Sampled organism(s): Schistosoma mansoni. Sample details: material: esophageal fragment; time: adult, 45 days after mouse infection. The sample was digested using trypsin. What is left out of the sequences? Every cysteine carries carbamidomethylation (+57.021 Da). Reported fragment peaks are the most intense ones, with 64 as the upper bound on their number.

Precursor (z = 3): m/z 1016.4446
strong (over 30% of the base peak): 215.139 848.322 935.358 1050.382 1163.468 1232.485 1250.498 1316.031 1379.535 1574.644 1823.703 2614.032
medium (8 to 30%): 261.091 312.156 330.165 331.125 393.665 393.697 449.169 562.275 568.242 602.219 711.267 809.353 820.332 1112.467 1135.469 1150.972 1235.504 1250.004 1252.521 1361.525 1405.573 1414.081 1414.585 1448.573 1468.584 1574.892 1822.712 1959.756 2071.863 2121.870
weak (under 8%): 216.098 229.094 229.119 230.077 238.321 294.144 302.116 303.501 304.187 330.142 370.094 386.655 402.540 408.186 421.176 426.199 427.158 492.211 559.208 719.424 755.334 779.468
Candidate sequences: {"TSMEFDHSDLSESNNQHLNNTNDLTIA": "secure"}
PTMs: none | Intensity explained: 71% | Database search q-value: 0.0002 | Measured neutral mass: 3046.312 Da | Residues whose order the peaks leave open: T1-E4, F5-D6, S13-Q16, L18-N20, T21-D23, T25-A27
What each peak is:
1050.382: b9
1163.468: b10
2614.032: b23-NH3
215.139: LT internal
1250.498: b11
848.322: b7
1379.535: b12
1823.703: b16 iso1
1232.485: b11-H2O
1316.031: b23++
935.358: b8
312.156: LSE-H2O internal
1414.585: b25-NH3++
1822.712: b16
1361.525: b12-H2O
331.125: ESN internal
1959.756: b17
820.332: a7
330.165: LSE internal
1448.573: b13-H2O
1250.004: b22-NH3++
1135.469: a10
1414.081: b25-H2O++
711.267: b6
1150.972: b20++
449.169: b4
261.091: ME internal
302.116: b3-H2O
230.077: ND internal
216.098: NT internal
229.094: NN internal
304.187: y3
330.142: NNT internal
229.119: DL internal
421.176: a4